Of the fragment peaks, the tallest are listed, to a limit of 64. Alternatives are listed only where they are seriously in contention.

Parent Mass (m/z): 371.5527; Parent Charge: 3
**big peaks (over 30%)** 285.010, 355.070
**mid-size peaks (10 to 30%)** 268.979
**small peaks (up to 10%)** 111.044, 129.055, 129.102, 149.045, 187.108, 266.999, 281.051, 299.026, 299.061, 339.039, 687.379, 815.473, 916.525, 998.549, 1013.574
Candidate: VPTKELARQA
How sure: 0.90
Alternative assignments: -
Molecular formula: C48H85N15O15
Calculated mass: 1111.6350 Da
Mass error: +1.2 ppm
Matched intensity: 3%
Cleavages seen: 4 of 9
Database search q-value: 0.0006
Source protein: Probable ATP-dependent RNA helicase DDX56 (DDX56, Q9NY93)
Location: 89-98
Order not fixed by the main ion series: E5-A10
Peaks accounted for:
  687.379 y6
  815.473 y7
  916.525 y8
  1013.574 y9

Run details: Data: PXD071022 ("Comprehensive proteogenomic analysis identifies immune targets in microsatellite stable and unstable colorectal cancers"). Sample: Homo sapiens. Experimental condition: material: primary tumor tissue (colon); clinical group: colorectal adenocarcinoma; extract: HLA class I peptides (W6/32 immunoprecipitation). Protease treatment was omitted before the peptides were measured. Spectrometer: Orbitrap Ascend.